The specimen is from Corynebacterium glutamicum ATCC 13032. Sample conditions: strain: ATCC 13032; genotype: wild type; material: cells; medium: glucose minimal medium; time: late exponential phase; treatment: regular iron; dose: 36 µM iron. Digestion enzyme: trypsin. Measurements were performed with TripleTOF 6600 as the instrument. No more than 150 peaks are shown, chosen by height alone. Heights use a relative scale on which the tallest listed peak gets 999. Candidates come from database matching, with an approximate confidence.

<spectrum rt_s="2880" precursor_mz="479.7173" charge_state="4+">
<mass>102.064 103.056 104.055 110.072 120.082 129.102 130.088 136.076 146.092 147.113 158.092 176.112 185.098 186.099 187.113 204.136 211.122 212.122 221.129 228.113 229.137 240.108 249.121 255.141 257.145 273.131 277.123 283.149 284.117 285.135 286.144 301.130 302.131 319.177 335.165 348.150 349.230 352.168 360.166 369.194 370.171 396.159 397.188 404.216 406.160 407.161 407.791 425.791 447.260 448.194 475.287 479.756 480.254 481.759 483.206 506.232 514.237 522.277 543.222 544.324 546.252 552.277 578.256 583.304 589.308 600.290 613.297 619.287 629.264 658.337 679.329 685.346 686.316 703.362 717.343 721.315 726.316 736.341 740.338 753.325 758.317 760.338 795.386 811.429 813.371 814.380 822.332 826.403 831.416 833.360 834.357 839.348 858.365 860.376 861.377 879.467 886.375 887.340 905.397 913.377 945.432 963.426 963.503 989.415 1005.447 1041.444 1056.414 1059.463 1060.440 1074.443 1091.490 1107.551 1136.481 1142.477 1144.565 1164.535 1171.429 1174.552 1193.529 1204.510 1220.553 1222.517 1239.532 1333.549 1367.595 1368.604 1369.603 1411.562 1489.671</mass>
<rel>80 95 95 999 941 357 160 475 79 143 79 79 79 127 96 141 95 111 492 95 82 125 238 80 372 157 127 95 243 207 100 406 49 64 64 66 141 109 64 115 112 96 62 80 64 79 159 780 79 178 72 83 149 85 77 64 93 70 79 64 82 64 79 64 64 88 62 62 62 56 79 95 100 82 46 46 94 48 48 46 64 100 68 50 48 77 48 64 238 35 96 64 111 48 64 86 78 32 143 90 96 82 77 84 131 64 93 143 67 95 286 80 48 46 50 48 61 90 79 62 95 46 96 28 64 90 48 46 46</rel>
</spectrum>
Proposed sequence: TFYHFEEMPRDQMGK - 99%
Molecular formula: C85H122N22O25S2 | Matched intensity: 36% | Source protein: Acyl-CoA synthetases (AMP-forming)/AMP-acid ligases II (Cgl0400, Q8NTA7) | Location: 538-552 | Organism: Corynebacterium glutamicum
Matched peaks:
ion	m/z
y1	147.113
y2	204.136
y5	578.256
y7	831.416
y9	1091.490
y9++	546.252
y10	1220.553
y11	1367.595
y13++	834.357
b2	249.121
b8++	543.222
y1-H2O	129.102
y1-NH3	130.088
y6-NH3	717.343
y7-NH3	814.380
y8-NH3	945.432
a2	221.129
internal FEE	406.160
internal FYH	448.194
imm(M)	104.055
imm(H)	110.072
imm(F)	120.082
imm(Y)	136.076
y11 13C	1368.604
y11 13C2	1369.603